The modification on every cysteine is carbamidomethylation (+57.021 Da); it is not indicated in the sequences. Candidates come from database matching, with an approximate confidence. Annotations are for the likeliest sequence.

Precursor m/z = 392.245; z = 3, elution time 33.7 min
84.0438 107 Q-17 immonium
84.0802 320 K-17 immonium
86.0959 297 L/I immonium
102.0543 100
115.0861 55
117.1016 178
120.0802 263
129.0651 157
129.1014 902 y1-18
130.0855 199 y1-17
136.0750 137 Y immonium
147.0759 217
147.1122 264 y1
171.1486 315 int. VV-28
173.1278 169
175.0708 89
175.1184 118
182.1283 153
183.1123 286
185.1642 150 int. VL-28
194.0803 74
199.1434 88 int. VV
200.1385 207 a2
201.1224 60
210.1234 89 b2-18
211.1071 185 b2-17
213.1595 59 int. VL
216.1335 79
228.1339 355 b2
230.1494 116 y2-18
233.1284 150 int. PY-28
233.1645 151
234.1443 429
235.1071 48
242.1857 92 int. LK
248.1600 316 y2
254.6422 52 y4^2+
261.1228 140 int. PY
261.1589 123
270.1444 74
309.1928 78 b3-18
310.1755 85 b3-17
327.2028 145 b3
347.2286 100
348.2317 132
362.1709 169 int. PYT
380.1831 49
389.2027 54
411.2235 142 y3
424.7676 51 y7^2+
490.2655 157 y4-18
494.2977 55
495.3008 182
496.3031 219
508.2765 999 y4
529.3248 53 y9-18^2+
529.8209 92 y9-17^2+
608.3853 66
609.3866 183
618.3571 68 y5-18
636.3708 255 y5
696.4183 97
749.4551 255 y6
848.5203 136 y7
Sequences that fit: {"VQVVLKPYTK": "98%"}
Modifications: none | Calculated monoisotopic mass: 1173.7121 Da | Explained intensity: 65% | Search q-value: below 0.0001 | Order taken from the database: V1-Q2

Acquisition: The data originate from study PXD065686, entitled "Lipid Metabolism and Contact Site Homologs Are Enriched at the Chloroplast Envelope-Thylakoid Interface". The sample under study is from Lathyrus oleraceus. The sample: material: chloroplast membrane fraction; extract: sucrose gradient membrane fraction, in-gel tryptic digest. Digestion enzyme: trypsin. The mass spectrometer used for acquisition was Orbitrap Eclipse.